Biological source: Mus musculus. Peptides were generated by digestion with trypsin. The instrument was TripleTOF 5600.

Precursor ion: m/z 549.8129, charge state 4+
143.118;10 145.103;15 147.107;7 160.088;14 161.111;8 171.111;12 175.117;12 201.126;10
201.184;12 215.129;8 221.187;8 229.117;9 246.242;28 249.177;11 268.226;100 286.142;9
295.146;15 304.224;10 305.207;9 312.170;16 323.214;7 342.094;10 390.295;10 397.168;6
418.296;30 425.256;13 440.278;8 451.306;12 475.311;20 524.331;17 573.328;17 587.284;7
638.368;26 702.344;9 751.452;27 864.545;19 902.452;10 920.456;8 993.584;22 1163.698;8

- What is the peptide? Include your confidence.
  [iTRAQ8plex]-IGSDQDLGIELLNVLHR (prob. 99%)

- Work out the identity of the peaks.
  175.117  y1
295.146  y2-NH3
312.170  y2
390.295  a1
418.296  b1
425.256  y3
475.311  b2
524.331  y4
573.328  y10-H2O(2+)
638.368  y5
751.452  y6
864.545  y7
902.452  b6-H2O
920.456  b6
993.584  y8
1163.698  y10

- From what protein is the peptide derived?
  HEAT repeat-containing protein 5A (Heatr5a, Q5PRF0), residues 1596 to 1612.

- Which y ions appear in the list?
  y1, y2, y3, y4, y5, y6, y7, y8 and y10.

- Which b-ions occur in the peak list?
  b1, b2 and b6.